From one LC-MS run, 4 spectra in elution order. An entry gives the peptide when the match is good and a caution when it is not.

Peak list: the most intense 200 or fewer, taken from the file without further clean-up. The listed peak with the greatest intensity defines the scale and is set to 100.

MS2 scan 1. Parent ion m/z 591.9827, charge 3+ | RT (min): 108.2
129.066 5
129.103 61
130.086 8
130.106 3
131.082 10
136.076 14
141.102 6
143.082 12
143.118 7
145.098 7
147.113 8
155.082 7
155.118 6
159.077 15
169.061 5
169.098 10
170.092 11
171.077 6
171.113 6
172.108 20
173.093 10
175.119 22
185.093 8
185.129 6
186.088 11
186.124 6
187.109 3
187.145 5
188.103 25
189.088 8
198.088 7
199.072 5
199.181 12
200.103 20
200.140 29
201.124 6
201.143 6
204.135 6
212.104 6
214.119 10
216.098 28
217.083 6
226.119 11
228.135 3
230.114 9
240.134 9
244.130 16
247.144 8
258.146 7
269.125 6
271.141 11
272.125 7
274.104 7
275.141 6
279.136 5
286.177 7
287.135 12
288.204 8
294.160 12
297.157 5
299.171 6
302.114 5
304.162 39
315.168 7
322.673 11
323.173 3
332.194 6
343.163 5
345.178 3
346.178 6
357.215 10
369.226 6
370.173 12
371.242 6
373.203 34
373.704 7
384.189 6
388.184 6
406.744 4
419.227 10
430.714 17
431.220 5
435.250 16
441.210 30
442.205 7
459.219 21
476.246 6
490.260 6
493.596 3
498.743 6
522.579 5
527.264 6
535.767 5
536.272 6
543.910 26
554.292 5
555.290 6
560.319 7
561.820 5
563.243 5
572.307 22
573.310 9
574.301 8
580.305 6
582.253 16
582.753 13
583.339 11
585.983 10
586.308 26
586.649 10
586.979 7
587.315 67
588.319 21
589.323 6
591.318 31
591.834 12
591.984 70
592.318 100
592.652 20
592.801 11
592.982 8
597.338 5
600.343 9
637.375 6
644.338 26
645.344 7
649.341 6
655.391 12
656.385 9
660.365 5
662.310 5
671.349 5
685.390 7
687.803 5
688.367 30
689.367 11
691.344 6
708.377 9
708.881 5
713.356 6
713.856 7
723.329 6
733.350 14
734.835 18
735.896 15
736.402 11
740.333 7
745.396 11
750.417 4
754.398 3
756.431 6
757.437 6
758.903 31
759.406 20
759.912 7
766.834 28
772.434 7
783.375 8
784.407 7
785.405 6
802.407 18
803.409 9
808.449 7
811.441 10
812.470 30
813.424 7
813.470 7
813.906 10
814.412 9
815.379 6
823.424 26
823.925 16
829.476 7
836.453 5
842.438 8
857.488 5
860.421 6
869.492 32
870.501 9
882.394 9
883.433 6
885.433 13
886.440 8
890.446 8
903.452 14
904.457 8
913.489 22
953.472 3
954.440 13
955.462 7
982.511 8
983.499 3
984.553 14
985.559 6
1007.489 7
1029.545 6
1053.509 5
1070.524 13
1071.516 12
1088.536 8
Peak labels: 175.119 y1 | 240.134 b2-H2O | 258.146 b2 | 279.136 b5-H2O²⁺ | 287.135 y2-NH3 | 304.162 y2 | 373.203 y6²⁺ | 373.704 y6²⁺ isotope | 430.714 y7²⁺ | 585.983 prec-H2O³⁺ | 586.308 prec-NH3³⁺ | 591.984 prec³⁺ | 592.318 prec³⁺ isotope | 592.652 prec³⁺ 2nd isotope | 592.982 prec³⁺ 3rd isotope | 600.343 y10²⁺ | 671.349 y5-NH3 | 688.367 y5 | 689.367 y5 isotope | 708.377 y12²⁺ | 708.881 y12²⁺ isotope | 735.896 b13²⁺ | 736.402 b13²⁺ isotope | 745.396 y6 | 758.903 y13²⁺ | 759.406 y13²⁺ isotope | 759.912 y13²⁺ 2nd isotope | 784.407 b7-NH3 | 785.405 b7-NH3 isotope | 823.424 y14²⁺ | 823.925 y14²⁺ isotope | 860.421 y7 | 1029.545 b9
Best candidate: KETSELLIN[Deamidated]GIRDER, 98%
Elemental formula: C74H128N22O28 | Precursor error: -0.3 ppm | Bond coverage: 9 of 14

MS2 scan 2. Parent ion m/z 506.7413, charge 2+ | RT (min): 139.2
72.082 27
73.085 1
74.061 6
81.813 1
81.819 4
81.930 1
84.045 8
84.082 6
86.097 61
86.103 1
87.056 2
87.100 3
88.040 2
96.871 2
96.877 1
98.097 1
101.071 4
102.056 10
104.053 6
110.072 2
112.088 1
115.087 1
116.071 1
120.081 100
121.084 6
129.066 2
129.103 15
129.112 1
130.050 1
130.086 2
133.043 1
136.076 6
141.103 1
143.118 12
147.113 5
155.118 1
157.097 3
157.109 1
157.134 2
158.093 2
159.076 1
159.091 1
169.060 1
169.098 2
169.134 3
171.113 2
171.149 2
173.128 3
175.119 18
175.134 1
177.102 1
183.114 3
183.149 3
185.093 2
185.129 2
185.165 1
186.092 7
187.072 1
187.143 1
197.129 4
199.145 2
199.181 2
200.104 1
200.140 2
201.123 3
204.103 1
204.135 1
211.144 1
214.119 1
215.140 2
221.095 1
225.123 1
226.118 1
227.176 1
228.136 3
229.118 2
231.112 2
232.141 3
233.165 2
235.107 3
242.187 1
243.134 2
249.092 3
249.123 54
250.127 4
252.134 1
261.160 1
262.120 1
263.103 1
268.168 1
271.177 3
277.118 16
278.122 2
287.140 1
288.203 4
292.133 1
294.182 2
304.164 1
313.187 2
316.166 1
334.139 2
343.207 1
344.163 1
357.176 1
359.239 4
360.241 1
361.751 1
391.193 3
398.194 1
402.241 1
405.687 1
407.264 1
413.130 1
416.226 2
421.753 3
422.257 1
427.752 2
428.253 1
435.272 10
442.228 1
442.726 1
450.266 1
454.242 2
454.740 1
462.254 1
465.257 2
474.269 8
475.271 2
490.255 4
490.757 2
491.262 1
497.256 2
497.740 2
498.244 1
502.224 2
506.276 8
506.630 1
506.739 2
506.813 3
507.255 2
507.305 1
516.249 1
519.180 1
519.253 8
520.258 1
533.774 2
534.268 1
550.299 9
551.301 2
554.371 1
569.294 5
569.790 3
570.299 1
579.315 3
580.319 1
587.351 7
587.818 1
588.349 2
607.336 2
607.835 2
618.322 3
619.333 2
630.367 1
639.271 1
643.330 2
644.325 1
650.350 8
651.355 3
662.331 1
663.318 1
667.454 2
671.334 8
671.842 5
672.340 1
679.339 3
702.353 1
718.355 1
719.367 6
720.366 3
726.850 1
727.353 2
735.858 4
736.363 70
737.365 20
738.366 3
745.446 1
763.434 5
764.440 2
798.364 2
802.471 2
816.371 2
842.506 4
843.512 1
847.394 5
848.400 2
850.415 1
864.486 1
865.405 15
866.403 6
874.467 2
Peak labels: 84.045 E-H2O immonium | 86.097 L/I immonium | 87.100 L/I immonium isotope | 88.040 D immonium | 102.056 E immonium | 112.088 R-NH3 immonium | 120.081 F immonium | 121.084 F immonium isotope | 157.109 y1-H2O | 158.093 y1-NH3 | 159.076 EG-CO internal | 169.060 EG-H2O internal | 175.119 y1 | 187.072 EG internal | 233.165 FL-CO internal | 235.107 DF-CO internal | 249.123 a2 | 250.127 a2 isotope | 261.160 FL internal | 263.103 DF internal | 271.177 y2-NH3 | 277.118 b2 | 278.122 b2 isotope | 288.203 y2 | 334.139 b3 | 435.272 y3 | 497.740 prec-H2O²⁺ | 498.244 prec-H2O²⁺ isotope | 506.739 prec²⁺ | 550.299 y4 | 551.301 y4 isotope | 679.339 y5 | 718.355 y6-H2O | 736.363 y6 | 737.365 y6 isotope | 738.366 y6 2nd isotope | 847.394 y7-H2O | 848.400 y7-H2O isotope | 865.405 y7 | 866.403 y7 isotope
Best candidate: FEGEDFLR, 99%
Elemental formula: C46H65N11O15 | Precursor error: +1.9 ppm | Bond coverage: 7 of 7

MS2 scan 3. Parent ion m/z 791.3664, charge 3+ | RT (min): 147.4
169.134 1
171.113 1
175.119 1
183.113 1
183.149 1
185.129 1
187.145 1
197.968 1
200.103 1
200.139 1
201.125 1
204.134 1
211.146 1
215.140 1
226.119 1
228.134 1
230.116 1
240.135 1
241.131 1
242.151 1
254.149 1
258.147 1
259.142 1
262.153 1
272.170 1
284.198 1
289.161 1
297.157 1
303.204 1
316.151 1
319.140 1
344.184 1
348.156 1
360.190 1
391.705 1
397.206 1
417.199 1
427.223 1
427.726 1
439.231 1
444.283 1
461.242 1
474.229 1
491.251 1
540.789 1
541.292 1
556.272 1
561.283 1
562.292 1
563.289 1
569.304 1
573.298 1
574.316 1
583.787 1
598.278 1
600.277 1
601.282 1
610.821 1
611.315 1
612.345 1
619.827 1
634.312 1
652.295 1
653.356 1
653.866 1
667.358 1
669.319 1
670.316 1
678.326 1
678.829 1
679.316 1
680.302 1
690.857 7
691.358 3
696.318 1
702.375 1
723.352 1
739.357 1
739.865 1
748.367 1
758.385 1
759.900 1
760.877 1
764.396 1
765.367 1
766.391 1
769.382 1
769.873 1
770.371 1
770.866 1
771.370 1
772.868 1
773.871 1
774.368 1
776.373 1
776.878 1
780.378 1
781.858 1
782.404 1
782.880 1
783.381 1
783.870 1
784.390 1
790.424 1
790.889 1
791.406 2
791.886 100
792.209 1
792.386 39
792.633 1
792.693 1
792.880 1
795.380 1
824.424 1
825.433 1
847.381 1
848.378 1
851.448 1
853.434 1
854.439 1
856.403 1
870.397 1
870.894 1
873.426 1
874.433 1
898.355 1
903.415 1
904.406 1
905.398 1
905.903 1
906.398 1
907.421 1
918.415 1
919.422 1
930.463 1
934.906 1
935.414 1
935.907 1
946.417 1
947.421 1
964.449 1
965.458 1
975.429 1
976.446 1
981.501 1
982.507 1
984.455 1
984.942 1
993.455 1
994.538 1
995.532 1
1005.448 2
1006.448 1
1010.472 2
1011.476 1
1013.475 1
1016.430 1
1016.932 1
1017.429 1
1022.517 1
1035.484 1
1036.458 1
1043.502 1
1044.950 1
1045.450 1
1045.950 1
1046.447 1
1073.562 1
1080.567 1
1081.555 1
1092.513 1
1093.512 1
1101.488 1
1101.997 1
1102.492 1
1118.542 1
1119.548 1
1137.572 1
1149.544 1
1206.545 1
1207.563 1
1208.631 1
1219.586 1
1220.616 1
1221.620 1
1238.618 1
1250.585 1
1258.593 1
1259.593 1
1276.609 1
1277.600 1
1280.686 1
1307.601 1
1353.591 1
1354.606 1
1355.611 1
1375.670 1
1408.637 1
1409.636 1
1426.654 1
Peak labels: 171.113 b2 | 175.119 y1 | 284.198 b3 | 289.161 y2 | 795.380 b14²⁺ | 870.397 y14²⁺ | 870.894 y14²⁺ isotope | 898.355 y7 | 934.906 y15²⁺ | 935.414 y15²⁺ isotope | 976.446 b17-NH3²⁺ | 984.942 b17²⁺ | 1016.430 y16²⁺ | 1016.932 y16²⁺ isotope | 1017.429 y16²⁺ 2nd isotope | 1044.950 y17²⁺ | 1045.450 y17²⁺ isotope | 1045.950 y17²⁺ 2nd isotope | 1046.447 y17²⁺ 3rd isotope | 1101.488 y18²⁺ | 1101.997 y18²⁺ isotope | 1102.492 y18²⁺ 2nd isotope
Best candidate: GILGYEERPLVSC[Carbamidomethyl]DYTN[Deamidated]DNR, 75%

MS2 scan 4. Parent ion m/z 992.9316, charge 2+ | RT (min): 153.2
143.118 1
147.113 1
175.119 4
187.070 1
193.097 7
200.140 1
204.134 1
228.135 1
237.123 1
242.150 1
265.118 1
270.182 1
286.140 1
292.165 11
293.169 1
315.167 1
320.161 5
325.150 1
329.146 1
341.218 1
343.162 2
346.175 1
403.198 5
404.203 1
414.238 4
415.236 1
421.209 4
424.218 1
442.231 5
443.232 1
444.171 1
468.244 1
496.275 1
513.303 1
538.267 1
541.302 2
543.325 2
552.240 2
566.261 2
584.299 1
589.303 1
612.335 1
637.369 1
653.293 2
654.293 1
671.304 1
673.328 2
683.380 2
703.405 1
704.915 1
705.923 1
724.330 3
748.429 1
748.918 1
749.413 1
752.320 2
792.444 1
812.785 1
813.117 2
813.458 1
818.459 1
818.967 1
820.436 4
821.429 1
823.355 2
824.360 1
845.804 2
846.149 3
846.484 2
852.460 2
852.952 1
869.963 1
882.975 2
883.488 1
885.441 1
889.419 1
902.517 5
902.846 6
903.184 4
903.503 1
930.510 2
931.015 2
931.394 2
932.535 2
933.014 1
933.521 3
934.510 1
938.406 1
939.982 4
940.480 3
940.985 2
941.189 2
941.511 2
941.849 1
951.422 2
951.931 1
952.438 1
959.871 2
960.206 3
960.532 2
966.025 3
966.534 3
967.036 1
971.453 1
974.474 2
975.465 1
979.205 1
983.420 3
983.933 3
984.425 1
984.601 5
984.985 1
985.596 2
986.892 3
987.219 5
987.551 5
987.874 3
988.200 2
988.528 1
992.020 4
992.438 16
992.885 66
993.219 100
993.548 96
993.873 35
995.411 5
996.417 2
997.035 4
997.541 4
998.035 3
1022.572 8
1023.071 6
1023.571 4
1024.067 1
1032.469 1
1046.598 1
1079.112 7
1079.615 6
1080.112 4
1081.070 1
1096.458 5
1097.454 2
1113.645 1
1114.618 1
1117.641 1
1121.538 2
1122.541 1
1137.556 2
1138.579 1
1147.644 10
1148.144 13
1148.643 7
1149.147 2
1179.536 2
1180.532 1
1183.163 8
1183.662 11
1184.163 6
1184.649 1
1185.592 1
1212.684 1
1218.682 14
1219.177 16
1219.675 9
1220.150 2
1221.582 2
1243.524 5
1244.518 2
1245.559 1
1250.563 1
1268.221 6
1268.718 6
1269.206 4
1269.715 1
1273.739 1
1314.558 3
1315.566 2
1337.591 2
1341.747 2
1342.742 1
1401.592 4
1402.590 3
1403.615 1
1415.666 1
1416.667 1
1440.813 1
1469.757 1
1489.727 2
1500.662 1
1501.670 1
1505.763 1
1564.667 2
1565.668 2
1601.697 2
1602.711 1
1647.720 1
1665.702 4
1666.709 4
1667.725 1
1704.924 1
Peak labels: 175.119 y1 | 193.097 a1 | 292.165 a2 | 293.169 a2 isotope | 320.161 b2 | 403.198 b3-H2O | 404.203 b3-H2O isotope | 421.209 b3 | 566.261 b4-H2O | 653.293 b5-H2O | 654.293 b5-H2O isotope | 671.304 b5 | 724.330 b6-H2O | 752.320 y6 | 823.355 y7 | 824.360 y7 isotope | 889.419 b7 | 995.411 y9 | 996.417 y9 isotope | 1096.458 y10 | 1097.454 y10 isotope | 1243.524 y11 | 1244.518 y11 isotope | 1250.563 y12-CH4SO | 1314.558 y12 | 1315.566 y12 isotope | 1337.591 y13-CH4SO | 1401.592 y13 | 1402.590 y13 isotope | 1500.662 y14-CH4SO | 1501.670 y14-CH4SO isotope | 1564.667 y14 | 1565.668 y14 isotope | 1665.702 y15 | 1666.709 y15 isotope | 1667.725 y15 2nd isotope
Best candidate: [Carbamidomethyl]-YVTYSAFTGDASVM[Oxidation]EDR, 70%

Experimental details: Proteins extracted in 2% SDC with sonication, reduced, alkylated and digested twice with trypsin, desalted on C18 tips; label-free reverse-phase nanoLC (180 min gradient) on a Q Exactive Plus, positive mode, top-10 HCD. Experimental condition: organism: Synechococcus; treatment: cyanophage infection. Digestion protease: trypsin. Fragmentation technique: HCD.